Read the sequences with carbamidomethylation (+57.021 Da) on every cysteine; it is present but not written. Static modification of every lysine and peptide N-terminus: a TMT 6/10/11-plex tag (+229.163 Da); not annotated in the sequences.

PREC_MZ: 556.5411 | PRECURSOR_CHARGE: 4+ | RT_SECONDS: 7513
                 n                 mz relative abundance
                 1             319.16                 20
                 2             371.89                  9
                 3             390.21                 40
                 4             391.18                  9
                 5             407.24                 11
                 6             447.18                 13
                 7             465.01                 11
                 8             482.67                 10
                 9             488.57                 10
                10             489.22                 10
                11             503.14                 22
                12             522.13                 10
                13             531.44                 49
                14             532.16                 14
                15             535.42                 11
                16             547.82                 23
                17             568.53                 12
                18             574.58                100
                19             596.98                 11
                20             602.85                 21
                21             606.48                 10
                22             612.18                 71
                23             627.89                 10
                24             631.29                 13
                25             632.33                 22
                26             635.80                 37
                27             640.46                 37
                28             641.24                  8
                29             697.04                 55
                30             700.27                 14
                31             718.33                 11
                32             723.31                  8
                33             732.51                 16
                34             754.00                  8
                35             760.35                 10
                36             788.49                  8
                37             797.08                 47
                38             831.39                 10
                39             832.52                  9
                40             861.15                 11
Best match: GCLASLLSHHSAQELAGSR
Probability: 99%
PTMs: only the fixed ones
Molecular formula: C90[13C]4H156N29[15N]O30S
Intensity explained: 75%
Protein: Hydroxymethylglutaryl-CoA synthase, mitochondrial (Hmgcs2, P22791)
Location: 388-406
Neutral mass: 2222.135 Da
Stretches of unproven order: G1-C2, L3-A4, H9-A12, G17-R19
Peak annotations:
319.16,y3
390.21,y4
503.14,y5
632.33,y6
760.35,y7
596.98,y11^2
640.46,y12^2
797.08,y15^2
447.18,b2
631.29,b4
718.33,b5
732.51,b12^2
531.44,b13^3
861.15,b14^2
574.58,b14^3
612.18,b15^3
635.80,b16^3
723.31,b12-18^2
465.01,y13^3 or b11^3
697.04,y13^2 or b11^2
831.39,y8 or b6
391.18,y4 iso1

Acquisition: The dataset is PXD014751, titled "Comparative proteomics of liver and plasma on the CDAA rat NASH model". The sample derives from Rattus norvegicus. The sample: strain: Han Wistar (RjHan:WI); time: 12 weeks on diet; diet: CDAA and CSAA animals mixed in one TMT plex. For digestion, trypsin was used. How were the spectra acquired? On Orbitrap Fusion Lumos, using CID. Fragments were measured at unit resolution, so match them within 0.5 m/z.